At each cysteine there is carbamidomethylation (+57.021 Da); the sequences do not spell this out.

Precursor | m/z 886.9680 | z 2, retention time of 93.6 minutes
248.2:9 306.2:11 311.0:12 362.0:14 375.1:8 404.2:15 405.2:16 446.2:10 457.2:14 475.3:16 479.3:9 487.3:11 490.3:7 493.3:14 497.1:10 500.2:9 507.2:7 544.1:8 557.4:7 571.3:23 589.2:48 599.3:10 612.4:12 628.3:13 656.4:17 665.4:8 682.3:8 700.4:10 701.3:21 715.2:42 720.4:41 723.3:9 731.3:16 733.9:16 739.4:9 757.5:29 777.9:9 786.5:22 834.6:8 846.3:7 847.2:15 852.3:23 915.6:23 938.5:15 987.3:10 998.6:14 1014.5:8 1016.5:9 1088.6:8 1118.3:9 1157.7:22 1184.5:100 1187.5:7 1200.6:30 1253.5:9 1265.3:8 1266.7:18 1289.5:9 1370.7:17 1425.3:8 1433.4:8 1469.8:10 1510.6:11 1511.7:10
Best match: YVAPSAPTASAPSAVVER
Est. probability: 99%
Elemental formula: C78H125N21O26
Calculated mass: 1771.9105 Da
Matched intensity: 43%
Cleavages seen: 10 of 17
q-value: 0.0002
Precursor neutral mass: 1771.921 Da
Stretches of unproven order: Y1-V2, P4-S5, T8-A9, S10-A11, P12-S13, A14-V15, E17-R18
Interpreted peaks: 306.2 = a3; 490.3 = a5; 500.2 = b5-18; 544.1 = y11^2+; 571.3 = b6-18; 589.2 = b6; 628.3 = y13^2+; 720.4 = y15^2+; 739.4 = y7-18; 757.5 = y7; 915.6 = y9; 998.6 = b11-18; 1016.5 = b11; 1184.5 = y12; 1200.6 = b13; 1370.7 = b15; 1469.8 = b16; 1510.6 = y16; 1511.7 = y16 isotope

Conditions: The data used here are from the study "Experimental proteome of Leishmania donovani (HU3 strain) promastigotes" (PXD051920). The sample was obtained from Leishmania donovani. Cleavage enzyme: trypsin. Data acquired on LTQ Orbitrap Velos. Fragment tolerance: 0.5 m/z.